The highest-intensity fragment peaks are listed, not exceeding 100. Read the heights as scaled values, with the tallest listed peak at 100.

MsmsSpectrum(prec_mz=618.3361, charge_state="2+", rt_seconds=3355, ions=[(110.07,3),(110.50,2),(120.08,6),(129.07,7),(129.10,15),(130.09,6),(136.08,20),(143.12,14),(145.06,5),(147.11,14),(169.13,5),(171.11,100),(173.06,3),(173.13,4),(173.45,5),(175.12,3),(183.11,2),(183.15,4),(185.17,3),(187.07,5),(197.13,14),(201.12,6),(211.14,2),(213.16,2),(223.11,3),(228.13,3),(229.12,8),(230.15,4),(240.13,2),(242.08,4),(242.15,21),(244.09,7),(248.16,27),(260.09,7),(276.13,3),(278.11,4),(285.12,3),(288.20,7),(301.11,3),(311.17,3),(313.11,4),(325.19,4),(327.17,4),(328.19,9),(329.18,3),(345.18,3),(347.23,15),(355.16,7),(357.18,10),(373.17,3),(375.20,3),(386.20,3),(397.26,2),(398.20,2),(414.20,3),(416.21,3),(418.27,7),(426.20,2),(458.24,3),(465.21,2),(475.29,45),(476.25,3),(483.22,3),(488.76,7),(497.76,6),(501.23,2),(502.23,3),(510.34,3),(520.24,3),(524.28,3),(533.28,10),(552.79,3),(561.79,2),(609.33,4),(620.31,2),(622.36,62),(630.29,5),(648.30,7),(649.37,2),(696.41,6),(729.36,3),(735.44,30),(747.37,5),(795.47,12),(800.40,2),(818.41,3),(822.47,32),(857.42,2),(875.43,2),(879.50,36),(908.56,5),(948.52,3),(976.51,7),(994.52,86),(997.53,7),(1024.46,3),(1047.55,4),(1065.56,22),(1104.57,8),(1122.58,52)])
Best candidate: LGAN[Deamidated]GSLFGAVTK (99%)
Precursor error: +1.5 ppm
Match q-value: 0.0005
Assigned peaks:
ion	m/z
immonium F	120.08
int. GA	129.07
y1-H2O	129.10
y1-NH3	130.09
a2	143.12
int. GS	145.06
y1	147.11
b2	171.11
int. N[Deamidated]G	173.06
int. SL-CO	173.13
int. SL-H2O	183.11
int. AN[Deamidated]	187.07
int. SL	201.12
int. GAV	228.13
y2-H2O	230.15
int. N[Deamidated]GS-H2O	242.08
b3	242.15
int. GAN[Deamidated]	244.09
y2	248.16
int. N[Deamidated]GS	260.09
int. FGA	276.13
int. GAN[Deamidated]G	301.11
a4	329.18
y3	347.23
b4	357.18
int. N[Deamidated]GSL	373.17
int. FGAV	375.20
a5	386.20
b5	414.20
y4	418.27
y5	475.29
b6-H2O	483.22
y10-H2O^2	488.76
y10^2	497.76
b6	501.23
y11-H2O^2	524.28
y11^2	533.28
y12-H2O^2	552.79
y12^2	561.79
precursor-H2O^2	609.33
y6	622.36
y7	735.44
b9-H2O	800.40
b9	818.41
y8	822.47
y9	879.50
y10-H2O	976.51
y10	994.52
y11-H2O	1047.55
y11	1065.56
y12-H2O	1104.57
y12	1122.58

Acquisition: Species listed for the study: Sulfurospirillum multivorans and Sulfurospirillum cavolei NBRC 109482. The sample: material: cells; extract: crude extract, short SDS gel cleanup. Digestion: trypsin. Fragmentation by HCD; spectra measured on Orbitrap Fusion.